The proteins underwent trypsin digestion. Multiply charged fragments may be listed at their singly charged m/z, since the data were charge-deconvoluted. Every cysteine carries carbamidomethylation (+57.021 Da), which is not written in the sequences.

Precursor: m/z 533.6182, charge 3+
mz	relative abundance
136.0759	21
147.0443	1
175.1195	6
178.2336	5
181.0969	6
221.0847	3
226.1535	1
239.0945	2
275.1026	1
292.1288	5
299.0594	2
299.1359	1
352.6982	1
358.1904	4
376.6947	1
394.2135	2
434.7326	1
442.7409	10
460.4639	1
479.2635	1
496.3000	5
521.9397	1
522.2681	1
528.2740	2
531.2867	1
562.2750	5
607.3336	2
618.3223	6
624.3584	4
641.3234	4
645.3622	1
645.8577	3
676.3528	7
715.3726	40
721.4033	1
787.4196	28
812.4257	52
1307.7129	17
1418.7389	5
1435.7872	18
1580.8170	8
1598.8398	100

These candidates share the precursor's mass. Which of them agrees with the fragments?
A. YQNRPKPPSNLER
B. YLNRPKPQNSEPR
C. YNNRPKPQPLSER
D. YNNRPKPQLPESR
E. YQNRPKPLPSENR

A
Series b and y, matched ions: 13 for A, 2 for B, 2 for C, 2 for D and 11 for E.

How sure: 0.99
Fragment matches:
- y1+, 175.1195
- y4+, 531.2867
- y5+, 618.3223
- y6+, 715.3726
- y6++, 358.1904
- y7+, 812.4257
- y11+, 1307.7129
- y12+, 1435.7872
- y12+++, 479.2635
- b2+, 292.1288
- b4+, 562.2750
- b6+, 787.4196
- b6++, 394.2135
- b7++, 442.7409
- y11-H2O++, 645.3622
- y12-NH3+, 1418.7389
- b2-NH3+, 275.1026
- parent+, 1598.8398
- int(PK), 226.1535
- int(PSN), 299.1359
- int(NRPK), 496.3000
- immonium Y, 136.0759